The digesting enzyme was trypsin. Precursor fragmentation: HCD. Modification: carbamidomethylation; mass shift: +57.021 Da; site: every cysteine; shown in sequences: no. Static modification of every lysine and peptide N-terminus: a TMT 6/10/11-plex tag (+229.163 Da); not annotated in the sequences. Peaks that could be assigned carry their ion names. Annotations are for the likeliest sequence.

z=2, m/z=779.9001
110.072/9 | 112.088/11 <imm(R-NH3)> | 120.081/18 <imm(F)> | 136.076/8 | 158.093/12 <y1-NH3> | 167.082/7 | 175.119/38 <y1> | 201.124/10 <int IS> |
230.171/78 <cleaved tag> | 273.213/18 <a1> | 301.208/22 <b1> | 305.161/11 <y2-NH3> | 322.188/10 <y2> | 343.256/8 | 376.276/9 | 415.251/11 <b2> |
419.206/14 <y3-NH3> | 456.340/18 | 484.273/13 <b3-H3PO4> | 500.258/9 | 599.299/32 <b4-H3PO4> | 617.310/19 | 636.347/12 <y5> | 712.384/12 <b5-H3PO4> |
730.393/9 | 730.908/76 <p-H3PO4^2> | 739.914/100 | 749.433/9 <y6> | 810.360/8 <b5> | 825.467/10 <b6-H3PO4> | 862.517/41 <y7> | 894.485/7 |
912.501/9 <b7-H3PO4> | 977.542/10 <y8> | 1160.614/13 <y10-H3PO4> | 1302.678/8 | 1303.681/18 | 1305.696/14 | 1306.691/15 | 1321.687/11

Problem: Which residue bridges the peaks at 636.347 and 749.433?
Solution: The residue matching the gap of 113.086 is leucine or isoleucine (L/I), residue mass 113.084.

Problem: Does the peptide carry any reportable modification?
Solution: Yes, the peptide is modified: phosphorylation on S3.

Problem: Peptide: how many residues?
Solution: 11 amino acid residues.

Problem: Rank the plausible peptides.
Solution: ANS[+79.9663]DIISLNFR
Confidence in the match: firm
Alternative assignments: none

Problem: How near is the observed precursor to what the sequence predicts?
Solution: From the calculated m/z, 779.8950, an error of +6.5 ppm follows.

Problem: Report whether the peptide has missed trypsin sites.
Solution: None present.

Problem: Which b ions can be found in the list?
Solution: b1, b2 and b5.

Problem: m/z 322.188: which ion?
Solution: Peak at m/z 322.188, assigned y2: the last 2 residues (FR), charge 1+.